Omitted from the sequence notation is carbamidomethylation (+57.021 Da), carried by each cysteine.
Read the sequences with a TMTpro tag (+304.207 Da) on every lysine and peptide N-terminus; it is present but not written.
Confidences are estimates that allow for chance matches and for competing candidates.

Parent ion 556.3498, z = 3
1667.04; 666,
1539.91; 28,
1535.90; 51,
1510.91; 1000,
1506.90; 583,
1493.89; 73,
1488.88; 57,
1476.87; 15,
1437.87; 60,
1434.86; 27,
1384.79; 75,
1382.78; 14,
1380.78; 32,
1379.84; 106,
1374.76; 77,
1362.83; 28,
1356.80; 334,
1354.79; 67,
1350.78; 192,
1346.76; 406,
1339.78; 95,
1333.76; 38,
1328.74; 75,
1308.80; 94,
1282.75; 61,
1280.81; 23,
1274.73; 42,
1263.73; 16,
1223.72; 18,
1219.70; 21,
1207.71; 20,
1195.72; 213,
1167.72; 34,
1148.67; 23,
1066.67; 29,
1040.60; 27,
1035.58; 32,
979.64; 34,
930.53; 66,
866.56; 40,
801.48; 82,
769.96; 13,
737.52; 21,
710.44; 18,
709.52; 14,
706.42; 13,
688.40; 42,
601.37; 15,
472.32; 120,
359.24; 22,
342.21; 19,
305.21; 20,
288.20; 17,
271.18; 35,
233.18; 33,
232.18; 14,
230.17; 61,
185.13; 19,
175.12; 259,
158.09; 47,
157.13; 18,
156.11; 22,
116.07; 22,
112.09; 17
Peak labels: 175.12 (y1 +R), 288.20 (y2 +L), 359.24 (y3 +A), 472.32 (y4 +I), 601.37 (y5 +E), 688.40 (y6 +S), 801.48 (y7 +L), 930.53 (y8 +E), 737.52 (b1 +K), 866.56 (b2 +E), 979.64 (b3 +L), 1066.67 (b4 +S), 1195.72 (b5 +E), 1308.80 (b6 +I), 1379.84 (b7 +A), 158.09 (y1-NH3), 271.18 (y2-NH3), 342.21 (y3-NH3), 709.52 (a1), 1167.72 (a5), 1280.81 (a6), 1667.04 (parent), 112.09 (immonium R-NH3), 305.21 (whole tag)
Leading candidate: KELSEIALR - 99%
Molecular formula: C62[13C]14H133N15[15N]4O21
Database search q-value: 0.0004
Protein: Fructose-bisphosphate aldolase (ALDOA, A0A9F2MXU9)
Position in protein: 14-22
Taxon: Python bivittatus
Measured neutral mass: 1666.028 Da
Residues the ladder does not order: none

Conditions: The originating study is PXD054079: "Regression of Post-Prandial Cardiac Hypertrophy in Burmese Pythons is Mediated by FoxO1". Organism: Python bivittatus. The sample: material: heart ventricle tissue; mixed: pooled feeding timepoints (TMT multiplex). The protease used was trypsin. Instrument for these spectra: Q Exactive HF-X. Where isotope peaks gave a fragment's charge, it was converted to its singly charged m/z.